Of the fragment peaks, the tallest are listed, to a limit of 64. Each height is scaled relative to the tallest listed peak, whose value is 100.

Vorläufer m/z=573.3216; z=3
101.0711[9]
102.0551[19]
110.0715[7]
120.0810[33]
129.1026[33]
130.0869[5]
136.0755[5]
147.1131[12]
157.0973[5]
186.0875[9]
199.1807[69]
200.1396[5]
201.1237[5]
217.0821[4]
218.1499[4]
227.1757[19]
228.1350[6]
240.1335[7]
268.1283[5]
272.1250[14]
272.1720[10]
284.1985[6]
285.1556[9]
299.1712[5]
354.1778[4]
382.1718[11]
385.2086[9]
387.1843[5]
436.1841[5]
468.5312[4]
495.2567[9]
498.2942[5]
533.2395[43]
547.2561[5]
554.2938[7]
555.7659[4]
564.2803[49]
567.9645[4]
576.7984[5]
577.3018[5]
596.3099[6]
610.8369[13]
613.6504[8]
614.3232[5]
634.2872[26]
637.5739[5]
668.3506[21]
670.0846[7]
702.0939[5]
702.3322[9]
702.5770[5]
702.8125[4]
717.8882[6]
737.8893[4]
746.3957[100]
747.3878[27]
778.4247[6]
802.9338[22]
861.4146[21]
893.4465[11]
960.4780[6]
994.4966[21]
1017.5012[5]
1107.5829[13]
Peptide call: IIGVDLLTN(+0.98)RFEQAK (0.95)
Modified residues: deamidation on N9
Calculated mass: 1716.9410 Da
Precursor mass error: +1.1 ppm
Matched intensity: 57%
Bonds covered: 11 of 14
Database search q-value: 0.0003
Observed mass: 1716.943 Da
Annotation:
ion	m/z
y13^2	746.3957
a2	199.1807
Imm-F	120.0810
y1-H2O	129.1026
y14^2	802.9338
y8	994.4966
y11^2	668.3506
Imm-E	102.0551
b2	227.1757
internal GVD	272.1250
y10^2	610.8369
y9	1107.5829
y1	147.1131
y7	893.4465
Imm-Q	101.0711
internal IGVD	385.2086
y9^2	554.2938
y12^2	717.8882
b3	284.1985
y6	778.4247
y2-H2O	200.1396
b5	498.2942
y1-NH3	130.0869
internal GV	157.0973
y2-NH3	201.1237
y2	218.1499
y13-NH3^2	737.8893
internal TN(+0.98)	217.0821

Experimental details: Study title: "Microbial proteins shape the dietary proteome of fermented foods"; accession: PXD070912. Sample conditions: material: tempeh; extract: SDS lysate, S-Trap tryptic peptides. Proteins were proteolysed with trypsin. The fragmentation method was HCD, and the measurements were made on Orbitrap Exploris 480.